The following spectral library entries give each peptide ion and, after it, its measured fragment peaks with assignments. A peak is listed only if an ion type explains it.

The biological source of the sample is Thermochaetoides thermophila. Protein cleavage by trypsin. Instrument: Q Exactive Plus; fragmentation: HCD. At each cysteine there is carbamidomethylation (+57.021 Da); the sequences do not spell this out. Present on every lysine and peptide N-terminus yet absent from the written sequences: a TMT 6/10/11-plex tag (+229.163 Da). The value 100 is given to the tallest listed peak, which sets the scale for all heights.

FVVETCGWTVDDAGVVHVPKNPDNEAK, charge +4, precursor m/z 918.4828
110.071  8 (Imm-H) | 159.091  22 (Imm-W)
230.169  11 (tag ion) | 237.134  9 (VH internal)
336.202  5 (VVH internal) | 376.274  9 (y1+)
377.237  4 (b1+) | 431.175  6 (TVDD internal)
447.313  6 (y2+) | 476.306  8 (b2+)
575.375  11 (b3+) | 678.390  5 (y15+++)
690.397  17 (y4+) | 704.417  15 (b4+)
735.918  100 (y9++) | 755.075  4 (y17+++)
781.435  4 (PKNPD internal) | 785.452  24 (y10++)
805.469  14 (b5+) | 853.981  37 (y11++)
902.476  14 (y6+) | 903.518  26 (y12++)
913.983  4 (precursor-H2O++++) | 914.227  6 (precursor-NH3++++)
914.481  10 (precursor-NH3++++ isotope) | 953.051  5 (y13++)
965.495  12 (b6+) | 981.563  19 (y14++)
994.512  6 (b23+++) | 1016.518  6 (y7+)
1017.079  11 (y15++) | 1022.516  36 (b7+)
1051.514  10 (b17++) | 1074.595  8 (y16++)
1132.105  18 (y17++) | 1181.632  14 (y18++)
1208.594  14 (b8+) | 1232.165  10 (y19++)
1291.635  6 (b9-H2O+) | 1309.642  6 (b9+)
1470.832  19 (y9+)
Conf.: secure

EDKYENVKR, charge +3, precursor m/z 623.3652
175.119  27 (y1+) | 230.170  66 (tag ion)
373.246  21 (y4++) | 465.620  35 (y7+++)
474.239  27 (b2+) | 519.300  8 (y6++)
562.305  9 (b5++) | 617.361  26 (precursor-H2O+++)
617.691  100 (precursor-NH3+++) | 619.321  9 (b6++)
689.416  8 (y7-NH3++) | 697.929  28 (y7++)
745.483  14 (y4+)
Conf.: probable

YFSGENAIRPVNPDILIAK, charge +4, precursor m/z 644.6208
120.080  3 (Imm-F) | 199.180  4 (IL-CO internal)
213.087  7 (PD internal) | 227.175  2 (IL internal)
230.170  6 (tag ion) | 326.170  1 (PDI internal)
376.275  21 (y1+) | 393.232  2 (b1+)
447.312  54 (y2+) | 540.301  2 (b2+)
560.396  31 (y3+) | 627.332  2 (b3+)
634.335  4 (b9++) | 673.480  11 (y4+)
684.355  2 (b4+) | 732.394  4 (b11++)
780.902  3 (b12-NH3++) | 786.563  2 (y5+)
789.416  32 (b12++) | 813.399  4 (b5+)
886.944  2 (b14-NH3++) | 895.456  100 (b14++)
927.438  2 (b6+) | 951.998  27 (b15++)
998.473  2 (b7+) | 1008.540  13 (b16++)
1250.633  1 (b9-NH3+)
Conf.: secure

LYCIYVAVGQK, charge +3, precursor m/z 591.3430
133.043  2 (Imm-C(cam)) | 136.075  50 (Imm-Y)
143.118  5 (VA-CO internal) | 171.112  5 (VA internal)
230.170  8 (tag ion) | 235.144  3 (YV-CO internal)
244.156  2 (y2-NH3++) | 252.670  1 (y2++)
263.138  3 (YV internal) | 330.715  2 (y4++)
343.253  3 (b1+) | 376.222  3 (IYV internal)
376.275  30 (y1+) | 486.325  1 (y2-H2O+)
487.306  4 (y2-NH3+) | 504.333  20 (y2+)
506.315  6 (b2+) | 544.328  5 (y3-NH3+)
561.354  100 (y3+) | 638.354  3 (a3+)
643.397  1 (y4-NH3+) | 660.423  31 (y4+)
666.347  41 (b3+) | 714.433  1 (y5-NH3+)
731.460  33 (y5+) | 751.436  7 (a4+)
779.431  86 (b4+) | 830.529  9 (y6+)
914.499  5 (a5+) | 942.494  63 (b5+)
993.597  2 (y7+) | 1013.568  2 (a6+)
1041.563  14 (b6+) | 1112.599  16 (b7+)
Conf.: secure

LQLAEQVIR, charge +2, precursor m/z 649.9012
158.092  9 (y1-NH3+) | 175.119  83 (y1+)
201.087  7 (AE internal) | 230.170  100 (tag ion)
258.108  7 (EQ internal) | 271.176  22 (y2-NH3+)
288.202  9 (y2+) | 315.258  39 (a1+)
343.253  60 (b1+) | 370.244  6 (y3-NH3+)
387.271  6 (y3+) | 443.316  5 (a2+)
471.312  50 (b2+) | 515.329  46 (y4+)
556.400  8 (a3+) | 584.396  42 (b3+)
640.898  12 (precursor-H2O++) | 641.393  21 (precursor-NH3++)
644.372  11 (y5+) | 655.432  55 (b4+)
715.409  34 (y6+) | 756.482  5 (a5+)
784.476  69 (b5+) | 828.493  38 (y7+)
884.541  11 (a6+) | 912.534  96 (b6+)
938.537  7 (y8-H2O+) | 939.526  12 (y8-NH3+)
956.551  80 (y8+) | 983.611  6 (a7+)
1011.603  66 (b7+) | 1124.678  26 (b8+)
Conf.: secure